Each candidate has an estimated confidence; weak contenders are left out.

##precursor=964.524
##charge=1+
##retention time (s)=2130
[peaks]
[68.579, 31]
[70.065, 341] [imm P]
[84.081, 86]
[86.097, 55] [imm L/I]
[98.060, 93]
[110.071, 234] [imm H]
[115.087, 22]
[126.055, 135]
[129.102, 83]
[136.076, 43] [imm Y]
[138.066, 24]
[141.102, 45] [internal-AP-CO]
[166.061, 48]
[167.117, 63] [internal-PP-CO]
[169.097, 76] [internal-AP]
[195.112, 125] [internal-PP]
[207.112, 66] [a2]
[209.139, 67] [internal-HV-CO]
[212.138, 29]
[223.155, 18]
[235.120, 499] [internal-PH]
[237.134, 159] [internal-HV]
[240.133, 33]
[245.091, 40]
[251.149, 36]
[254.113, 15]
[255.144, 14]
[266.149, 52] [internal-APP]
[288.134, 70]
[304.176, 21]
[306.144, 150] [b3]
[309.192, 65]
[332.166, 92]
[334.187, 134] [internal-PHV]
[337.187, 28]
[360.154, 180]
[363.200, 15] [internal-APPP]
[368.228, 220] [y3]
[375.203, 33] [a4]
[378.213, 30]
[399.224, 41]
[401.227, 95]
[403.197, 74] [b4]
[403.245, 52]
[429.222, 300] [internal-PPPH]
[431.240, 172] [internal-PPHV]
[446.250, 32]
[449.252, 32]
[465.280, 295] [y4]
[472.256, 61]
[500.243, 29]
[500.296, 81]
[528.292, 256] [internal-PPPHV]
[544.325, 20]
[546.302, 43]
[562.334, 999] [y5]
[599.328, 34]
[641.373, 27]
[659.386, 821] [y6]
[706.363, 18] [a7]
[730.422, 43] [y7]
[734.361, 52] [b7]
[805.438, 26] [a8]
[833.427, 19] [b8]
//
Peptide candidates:
1) AYAPPPHVI: 0.99
Modifications: none
Cleavages seen: 7 of 8
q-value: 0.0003
Taxon: Homo sapiens
Measured neutral mass: 963.517 Da
Stretches of unproven order: A1-Y2

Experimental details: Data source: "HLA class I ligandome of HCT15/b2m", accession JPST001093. Sampled organism(s): Homo sapiens. These are peptides measured without any protease digest. The instrument was Q Exactive.